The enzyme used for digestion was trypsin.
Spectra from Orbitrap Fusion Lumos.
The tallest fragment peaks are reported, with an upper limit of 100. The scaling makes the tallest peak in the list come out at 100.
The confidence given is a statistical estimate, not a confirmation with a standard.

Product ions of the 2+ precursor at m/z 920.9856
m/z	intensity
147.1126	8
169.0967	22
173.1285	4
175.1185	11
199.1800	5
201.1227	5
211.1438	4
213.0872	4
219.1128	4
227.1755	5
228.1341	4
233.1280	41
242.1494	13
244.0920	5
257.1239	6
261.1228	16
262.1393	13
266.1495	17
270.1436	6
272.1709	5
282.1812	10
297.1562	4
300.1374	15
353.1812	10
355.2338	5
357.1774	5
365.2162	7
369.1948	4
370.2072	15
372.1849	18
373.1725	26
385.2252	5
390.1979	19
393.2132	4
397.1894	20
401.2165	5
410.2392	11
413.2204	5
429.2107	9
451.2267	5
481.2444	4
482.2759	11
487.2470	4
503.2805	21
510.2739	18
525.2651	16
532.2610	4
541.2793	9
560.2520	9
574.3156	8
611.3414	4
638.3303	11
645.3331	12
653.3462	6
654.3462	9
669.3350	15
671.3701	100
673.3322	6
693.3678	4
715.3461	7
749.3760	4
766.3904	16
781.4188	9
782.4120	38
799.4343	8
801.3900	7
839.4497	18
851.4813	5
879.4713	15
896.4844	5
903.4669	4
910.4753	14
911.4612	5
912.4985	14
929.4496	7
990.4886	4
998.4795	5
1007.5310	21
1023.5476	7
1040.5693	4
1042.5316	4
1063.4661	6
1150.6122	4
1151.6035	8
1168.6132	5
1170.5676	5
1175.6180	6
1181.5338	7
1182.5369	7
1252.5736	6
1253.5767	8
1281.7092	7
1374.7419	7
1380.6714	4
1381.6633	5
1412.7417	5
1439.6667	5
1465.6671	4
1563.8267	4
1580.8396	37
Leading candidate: YPPAMLQQLQPAIQDK
Confidence: 99%
Formula: C83H133N21O24S
Mass error: +0.7 ppm
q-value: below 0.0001
From protein: Aminopeptidase (g.39303, A0A1B6FHQ9)
Residues whose order the peaks leave open: P3-A4
Labelled peaks: y(1) 147.1126, int(PA) 169.0967, a(2) 233.1280, int(LQ) 242.1494, int(QD) 244.0920, int(QQ) 257.1239, b(2) 261.1228, y(2) 262.1393, int(PPA) 266.1495, int(PAI) 282.1812, int(QPA) 297.1562, int(PAM) 300.1374, int(IQD) 357.1774, int(LQQ) 370.2072, y(3)-H2O 372.1849, y(3)-NH3 373.1725, y(3) 390.1979, int(PPAM) 397.1894, a(4) 401.2165, int(LQPA) 410.2392, int(PAML) 413.2204, b(4) 429.2107, y(4) 503.2805, int(PPAML) 510.2739, int(PAIQD) 525.2651, int(PAMLQ) 541.2793, b(5) 560.2520, y(5) 574.3156, int(PPAMLQ) 638.3303, y(6)-NH3 654.3462, int(PAMLQQ) 669.3350, y(6) 671.3701, b(6) 673.3322, y(7)-H2O 781.4188, y(7)-NH3 782.4120, y(7) 799.4343, b(7) 801.3900, y(15)++ 839.4497, y(8) 912.4985, b(8) 929.4496, y(9)-NH3 1023.5476, y(9) 1040.5693, b(9) 1042.5316, y(10)-H2O 1150.6122, y(10)-NH3 1151.6035, y(10) 1168.6132, y(11) 1281.7092, y(12) 1412.7417, y(14)-NH3 1563.8267, y(14) 1580.8396